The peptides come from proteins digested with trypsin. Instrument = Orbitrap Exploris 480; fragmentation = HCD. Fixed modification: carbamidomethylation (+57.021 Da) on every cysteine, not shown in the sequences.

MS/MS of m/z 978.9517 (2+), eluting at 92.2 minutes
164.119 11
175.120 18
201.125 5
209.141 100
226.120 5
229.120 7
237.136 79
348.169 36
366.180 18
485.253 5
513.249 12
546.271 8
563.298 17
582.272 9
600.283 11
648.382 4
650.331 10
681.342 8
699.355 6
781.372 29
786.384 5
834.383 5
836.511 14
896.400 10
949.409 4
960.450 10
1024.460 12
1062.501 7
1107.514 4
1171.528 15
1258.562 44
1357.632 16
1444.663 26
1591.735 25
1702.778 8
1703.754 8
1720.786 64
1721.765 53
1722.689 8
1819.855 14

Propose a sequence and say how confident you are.
HVEFSVSFQDMSPQYR (confident, 99%)

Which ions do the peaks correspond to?
175.12 = y1; 563.30 = y4; 650.33 = y5; 781.37 = y6; 896.40 = y7; 1024.46 = y8; 1171.53 = y9; 1258.56 = y10; 1357.63 = y11; 1444.66 = y12; 1591.74 = y13; 1720.79 = y14; 1819.86 = y15; 237.14 = b2; 366.18 = b3; 513.25 = b4; 600.28 = b5; 699.36 = b6; 786.38 = b7; 546.27 = y4-NH3; 1702.78 = y14-H2O; 1703.75 = y14-NH3; 348.17 = b3-H2O; 582.27 = b5-H2O; 681.34 = b6-H2O; 209.14 = a2; 485.25 = a4; 201.13 = internal VE-CO; 226.12 = internal PQ; 229.12 = internal VE

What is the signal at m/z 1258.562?
m/z 1258.562 is assigned as y10, that is, the last 10 residues (SFQDMSPQYR), charge 1+.

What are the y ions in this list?
y1, y4, y5, y6, y7, y8, y9, y10, y11, y12, y13, y14 and y15.

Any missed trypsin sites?
No missed cleavages.